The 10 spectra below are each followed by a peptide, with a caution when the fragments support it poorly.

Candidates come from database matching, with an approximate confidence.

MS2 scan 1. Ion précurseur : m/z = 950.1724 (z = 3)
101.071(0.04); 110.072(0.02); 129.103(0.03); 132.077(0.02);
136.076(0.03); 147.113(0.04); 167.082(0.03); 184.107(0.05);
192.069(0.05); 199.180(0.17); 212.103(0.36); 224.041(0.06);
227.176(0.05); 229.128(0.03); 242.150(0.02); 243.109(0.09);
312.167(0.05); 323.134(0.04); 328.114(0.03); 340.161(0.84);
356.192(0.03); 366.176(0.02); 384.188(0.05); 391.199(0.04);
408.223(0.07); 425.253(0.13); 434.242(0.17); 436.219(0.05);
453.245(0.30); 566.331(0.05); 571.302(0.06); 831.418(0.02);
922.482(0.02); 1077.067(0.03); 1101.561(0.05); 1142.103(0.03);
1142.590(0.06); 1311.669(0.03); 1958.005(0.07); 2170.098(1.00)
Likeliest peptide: LLPNQLPDDVSITLIDRNPYHC[+71.0371]LK [0.90]
Protein's organism: Bacillus subtilis
Neutral mass: 2847.495 Da
Peak labels: 101.071 (imm. Q), 110.072 (imm. H), 129.103 (y1-H2O), 136.076 (imm. Y), 147.113 (y1), 184.107 (int(PN-CO)), 199.180 (a2), 212.103 (int(PN)), 227.176 (b2), 242.150 (int(QL)), 243.109 (int(NQ)), 328.114 (int(PDD)), 340.161 (int(PNQ)), 356.192 (int(NQL)), 434.242 (y3), 453.245 (int(LPNQ)), 566.331 (b5), 571.302 (y4), 831.418 (y6), 1101.561 (y8), 1142.103 (y19(2+)), 1311.669 (y22(2+)), 1958.005 (y16), 2170.098 (y18)

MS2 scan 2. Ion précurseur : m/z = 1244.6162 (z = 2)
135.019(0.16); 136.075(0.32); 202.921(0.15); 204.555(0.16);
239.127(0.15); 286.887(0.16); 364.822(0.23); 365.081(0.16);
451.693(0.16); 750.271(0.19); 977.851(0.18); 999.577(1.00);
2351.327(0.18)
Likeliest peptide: AYYDDENYVVTGVPQTVNVTIK [0.60]
Neutral mass: 2487.218 Da
Peak labels: 136.075 (imm. Y), 999.577 (y9)

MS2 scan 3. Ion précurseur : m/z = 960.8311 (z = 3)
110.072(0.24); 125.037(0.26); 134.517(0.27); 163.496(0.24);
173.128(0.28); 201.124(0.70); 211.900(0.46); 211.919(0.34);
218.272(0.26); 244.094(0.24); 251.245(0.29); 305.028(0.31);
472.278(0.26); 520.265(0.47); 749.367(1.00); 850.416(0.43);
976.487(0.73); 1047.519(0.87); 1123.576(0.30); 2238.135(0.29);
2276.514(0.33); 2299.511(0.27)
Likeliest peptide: DQLAFHVLQALGGQQNIANLDAC[+71.0371]ITR [0.60]
Neutral mass: 2879.471 Da
Peak labels: 110.072 (imm. H), 244.094 (b2), 749.367 (y6), 976.487 (y8), 1047.519 (y9), 1123.576 (b10)

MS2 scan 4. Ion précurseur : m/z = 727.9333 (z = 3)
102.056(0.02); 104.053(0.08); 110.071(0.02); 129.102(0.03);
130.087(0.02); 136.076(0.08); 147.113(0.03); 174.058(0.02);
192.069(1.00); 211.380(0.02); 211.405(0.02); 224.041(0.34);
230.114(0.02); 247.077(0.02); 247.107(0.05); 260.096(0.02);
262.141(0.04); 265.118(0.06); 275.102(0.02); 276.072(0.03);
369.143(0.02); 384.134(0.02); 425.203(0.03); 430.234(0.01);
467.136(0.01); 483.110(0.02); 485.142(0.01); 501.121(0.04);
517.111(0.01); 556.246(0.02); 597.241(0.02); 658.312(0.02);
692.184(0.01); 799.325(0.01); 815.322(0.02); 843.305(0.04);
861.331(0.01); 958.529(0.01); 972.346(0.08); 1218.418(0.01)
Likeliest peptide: EYGQHMDEMDM(ox)NEMYDK [0.75] or EYGQHMDEM(ox)DMNEMYDK [0.10]
Protein's organism: Bacillus subtilis
Neutral mass: 2180.778 Da
Peak labels (best match): 102.056 (a1), 104.053 (imm. M), 110.071 (imm. H), 129.102 (y1-H2O), 130.087 (y1-NH3), 136.076 (imm. Y), 147.113 (y1), 262.141 (y2), 265.118 (a2), 275.102 (b2-H2O), 384.134 (int(HMD)), 425.203 (y3), 556.246 (y4), 597.241 (b5-H2O), 799.325 (y6), 843.305 (b7-H2O), 861.331 (b7), 972.346 (b8-H2O), 1218.418 (b10-H2O)

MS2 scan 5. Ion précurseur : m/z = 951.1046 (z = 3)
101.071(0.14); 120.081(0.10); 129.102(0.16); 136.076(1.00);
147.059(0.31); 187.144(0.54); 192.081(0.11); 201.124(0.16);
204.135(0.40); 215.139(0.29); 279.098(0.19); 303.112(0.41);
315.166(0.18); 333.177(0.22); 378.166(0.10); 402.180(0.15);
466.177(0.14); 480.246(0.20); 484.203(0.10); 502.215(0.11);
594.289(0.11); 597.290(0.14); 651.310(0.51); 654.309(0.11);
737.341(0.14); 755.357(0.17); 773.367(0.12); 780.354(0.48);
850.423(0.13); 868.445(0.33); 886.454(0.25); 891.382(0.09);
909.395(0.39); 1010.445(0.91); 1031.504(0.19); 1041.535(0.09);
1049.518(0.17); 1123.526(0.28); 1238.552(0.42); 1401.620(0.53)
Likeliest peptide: TLGDDLGTLYC[+71.0371]QVYDITEEGNFEGK [0.90]
Protein's organism: Bacillus subtilis
Neutral mass: 2850.292 Da
Peak labels: 101.071 (imm. Q), 120.081 (imm. F), 129.102 (y1-H2O), 136.076 (imm. Y), 187.144 (a2), 204.135 (y2), 215.139 (b2), 279.098 (int(YD)), 303.112 (int(C[+71.0371]Q)), 315.166 (y3-H2O), 333.177 (y3), 378.166 (int(VYD)), 402.180 (int(C[+71.0371]QV)), 466.177 (int(YC[+71.0371]Q)), 480.246 (y4), 484.203 (b5-H2O), 502.215 (b5), 594.289 (y5), 597.290 (b6-H2O), 651.310 (y6), 654.309 (b7-H2O), 755.357 (b8-H2O), 773.367 (b8), 780.354 (y7), 868.445 (b9-H2O), 886.454 (b9), 891.382 (y8-H2O), 909.395 (y8), 1010.445 (y9), 1031.504 (b10-H2O), 1049.518 (b10), 1123.526 (y10), 1238.552 (y11), 1401.620 (y12)

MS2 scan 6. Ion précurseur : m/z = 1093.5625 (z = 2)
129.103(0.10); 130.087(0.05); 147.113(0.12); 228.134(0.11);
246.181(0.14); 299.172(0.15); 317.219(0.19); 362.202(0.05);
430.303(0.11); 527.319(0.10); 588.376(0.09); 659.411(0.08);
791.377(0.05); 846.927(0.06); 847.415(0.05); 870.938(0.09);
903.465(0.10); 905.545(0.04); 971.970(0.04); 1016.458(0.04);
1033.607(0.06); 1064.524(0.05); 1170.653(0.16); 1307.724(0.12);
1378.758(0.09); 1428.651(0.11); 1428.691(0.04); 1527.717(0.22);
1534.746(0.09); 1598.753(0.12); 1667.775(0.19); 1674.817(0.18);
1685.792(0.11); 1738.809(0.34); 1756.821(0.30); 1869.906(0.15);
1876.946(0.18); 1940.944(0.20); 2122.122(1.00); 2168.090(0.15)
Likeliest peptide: LNAM(ox)YQAAHHQFVASALAVK [0.99]
Precursor mass error: +0.1 ppm
Protein's organism: Bacillus subtilis
Neutral mass: 2185.110 Da
Order taken from the database: L1-N2, M4-A7
Peak labels: 129.103 (y1-H2O), 130.087 (y1-NH3), 147.113 (y1), 228.134 (b2), 246.181 (y2), 299.172 (b3), 317.219 (y3), 430.303 (y4), 588.376 (y6), 659.411 (y7), 905.545 (y9), 1016.458 (b9), 1033.607 (y10), 1170.653 (y11), 1307.724 (y12), 1378.758 (y13), 1428.651 (b12), 1527.717 (b13), 1534.746 (b14-CH4SO), 1598.753 (b14), 1667.775 (b15-H2O), 1685.792 (b15), 1738.809 (b16-H2O), 1756.821 (b16), 1869.906 (b17), 1876.946 (b18-CH4SO), 1940.944 (b18)

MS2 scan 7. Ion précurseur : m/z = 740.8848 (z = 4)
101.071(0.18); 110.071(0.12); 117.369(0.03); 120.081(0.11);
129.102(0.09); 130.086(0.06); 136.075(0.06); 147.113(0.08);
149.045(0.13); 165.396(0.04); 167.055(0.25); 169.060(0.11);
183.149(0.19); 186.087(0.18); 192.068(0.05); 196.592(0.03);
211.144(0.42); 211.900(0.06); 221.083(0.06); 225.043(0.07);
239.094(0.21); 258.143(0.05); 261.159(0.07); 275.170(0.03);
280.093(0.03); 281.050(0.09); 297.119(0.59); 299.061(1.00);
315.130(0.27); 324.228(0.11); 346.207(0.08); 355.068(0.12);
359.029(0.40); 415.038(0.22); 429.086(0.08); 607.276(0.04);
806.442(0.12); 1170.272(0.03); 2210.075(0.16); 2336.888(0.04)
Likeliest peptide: EGQLPLLPDHSAVVFDEGHLLEFAAQK [0.60]
Neutral mass: 2959.510 Da
Peak labels: 101.071 (imm. Q), 110.071 (imm. H), 120.081 (imm. F), 129.102 (y1-H2O), 130.086 (y1-NH3), 147.113 (y1), 169.060 (b2-H2O), 258.143 (y2-NH3), 275.170 (y2), 297.119 (b3-H2O), 315.130 (b3), 324.228 (int(LPL)), 346.207 (y3), 806.442 (y7), 2210.075 (y20)

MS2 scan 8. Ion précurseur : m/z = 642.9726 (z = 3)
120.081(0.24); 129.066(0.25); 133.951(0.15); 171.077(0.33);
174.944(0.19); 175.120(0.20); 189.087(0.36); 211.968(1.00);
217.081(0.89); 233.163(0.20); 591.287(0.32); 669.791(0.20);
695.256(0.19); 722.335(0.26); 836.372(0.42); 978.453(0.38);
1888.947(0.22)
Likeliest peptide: TDLFSREEINMIC[+71.0371]ER [0.90]
Protein's organism: Bacillus subtilis
Neutral mass: 1925.896 Da
Peak labels: 120.081 (imm. F), 175.120 (y1), 189.087 (a2), 217.081 (b2), 591.287 (y4), 722.335 (y5), 836.372 (y6), 978.453 (b8)

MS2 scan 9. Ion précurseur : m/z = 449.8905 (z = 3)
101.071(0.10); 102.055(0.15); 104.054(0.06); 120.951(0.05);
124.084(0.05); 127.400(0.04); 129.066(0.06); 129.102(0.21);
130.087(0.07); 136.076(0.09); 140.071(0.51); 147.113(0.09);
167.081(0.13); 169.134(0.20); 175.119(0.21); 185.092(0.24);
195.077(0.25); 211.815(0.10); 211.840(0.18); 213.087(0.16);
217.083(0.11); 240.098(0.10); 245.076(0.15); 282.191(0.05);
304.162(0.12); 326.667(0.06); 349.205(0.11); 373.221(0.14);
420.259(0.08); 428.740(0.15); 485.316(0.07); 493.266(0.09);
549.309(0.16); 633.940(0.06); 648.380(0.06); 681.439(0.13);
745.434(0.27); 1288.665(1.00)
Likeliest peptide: ETDEQPVVM(ox)RK [0.90]
Precursor mass error: -0.3 ppm
Protein's organism: Bacillus subtilis
Neutral mass: 1346.650 Da
Order taken from the database: E1-Q5, V8-R10
Peak labels: 101.071 (imm. Q), 102.055 (a1), 104.054 (imm. M), 129.102 (y1-H2O), 130.087 (y1-NH3), 147.113 (y1), 213.087 (b2-H2O), 373.221 (y6(2+)), 428.740 (y7-NH3(2+)), 485.316 (y4-CH4SO), 549.309 (y4), 648.380 (y5), 681.439 (y6-CH4SO), 745.434 (y6)

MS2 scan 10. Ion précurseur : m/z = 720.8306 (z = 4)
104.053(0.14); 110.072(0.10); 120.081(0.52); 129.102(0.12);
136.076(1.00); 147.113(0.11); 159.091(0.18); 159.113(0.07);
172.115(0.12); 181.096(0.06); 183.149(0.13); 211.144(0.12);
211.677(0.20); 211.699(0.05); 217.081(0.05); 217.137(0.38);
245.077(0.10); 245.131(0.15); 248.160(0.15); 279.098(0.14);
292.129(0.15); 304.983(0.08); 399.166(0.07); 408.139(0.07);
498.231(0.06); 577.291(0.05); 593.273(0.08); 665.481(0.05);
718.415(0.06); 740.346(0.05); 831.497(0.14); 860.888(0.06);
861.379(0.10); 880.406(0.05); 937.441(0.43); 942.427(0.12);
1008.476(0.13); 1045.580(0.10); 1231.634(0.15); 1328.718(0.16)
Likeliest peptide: MIYQGFASVYDELMSHAPYDQWTK [0.90]
Precursor mass error: -0.1 ppm
Protein's organism: Bacillus subtilis
Neutral mass: 2879.293 Da
Order taken from the database: M1-I2, Y3-G5, A7-V9, D11-H16, P18-W22
Peak labels: 104.053 (imm. M), 110.072 (imm. H), 120.081 (imm. F), 129.102 (y1-H2O), 136.076 (imm. Y), 147.113 (y1), 159.091 (imm. W), 217.081 (int(DE-CO)), 217.137 (a2), 245.077 (int(DE)), 245.131 (b2), 248.160 (y2), 279.098 (int(YD)), 292.129 (int(YQ)), 408.139 (int(YDE)), 593.273 (b5), 740.346 (b6), 860.888 (y14(2+)), 880.406 (b8-H2O), 937.441 (y7), 942.427 (y15(2+)), 1008.476 (y8)

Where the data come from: Species sampled: Bacillus subtilis subsp. subtilis str. 168. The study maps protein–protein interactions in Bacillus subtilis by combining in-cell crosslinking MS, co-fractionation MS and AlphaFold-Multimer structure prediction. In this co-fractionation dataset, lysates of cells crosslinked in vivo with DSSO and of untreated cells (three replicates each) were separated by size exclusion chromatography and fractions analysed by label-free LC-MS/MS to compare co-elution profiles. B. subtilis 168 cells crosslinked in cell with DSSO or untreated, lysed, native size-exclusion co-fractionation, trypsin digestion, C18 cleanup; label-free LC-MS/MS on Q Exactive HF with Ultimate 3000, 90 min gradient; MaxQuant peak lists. The protein sample was treated with trypsin for digestion.